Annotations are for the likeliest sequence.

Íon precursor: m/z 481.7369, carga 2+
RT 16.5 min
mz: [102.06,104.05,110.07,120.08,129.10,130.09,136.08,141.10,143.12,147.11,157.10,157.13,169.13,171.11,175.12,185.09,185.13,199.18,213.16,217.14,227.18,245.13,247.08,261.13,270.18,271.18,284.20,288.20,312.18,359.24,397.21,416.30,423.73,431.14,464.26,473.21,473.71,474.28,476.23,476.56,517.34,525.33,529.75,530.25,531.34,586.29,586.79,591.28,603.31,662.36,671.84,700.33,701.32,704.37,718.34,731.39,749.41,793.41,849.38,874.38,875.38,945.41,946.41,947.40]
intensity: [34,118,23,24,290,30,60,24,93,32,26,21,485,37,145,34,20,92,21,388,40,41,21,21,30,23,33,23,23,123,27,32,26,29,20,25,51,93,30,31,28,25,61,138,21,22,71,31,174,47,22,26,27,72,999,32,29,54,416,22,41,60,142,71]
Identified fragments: {"175.12": "y1 +R", "288.20": "y2 +L", "359.24": "y3 +A", "603.31": "y5 +ED", "718.34": "y6 +D", "849.38": "y7 +M", "245.13": "b2 +LM", "271.18": "y2-NH3", "700.33": "y6-H2O", "217.14": "a2", "157.13": "internal AL-CO", "185.13": "internal AL", "247.08": "internal MD", "431.14": "internal DEDA", "102.06": "imm E", "104.05": "imm M"}
Peptide: LMDEDALR
Probability: 99%
PTMs: none | Molecular formula: C39H67N11O15S | Calculated monoisotopic mass: 961.4539 Da | Mass error: +5.6 ppm | Explained intensity: 48% | Bonds covered: 6 of 7 | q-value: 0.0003 | Protein's organism: Acididesulfobacillus acetoxydans | Neutral mass: 961.459 Da | Residues the ladder does not order: E4-D5

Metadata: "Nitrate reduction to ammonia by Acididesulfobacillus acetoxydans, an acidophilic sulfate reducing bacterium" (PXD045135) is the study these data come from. Material from Acididesulfobacillus acetoxydans was analysed. Sample details: strain: DSM 29876; material: cells; medium: anoxic basal medium with glycerol and yeast extract; time: mid-exponential phase; treatment: sulfate as electron acceptor (20 mM sulfate). The sample was digested using trypsin. Recorded with HCD fragmentation (instrument: Orbitrap Exploris 480).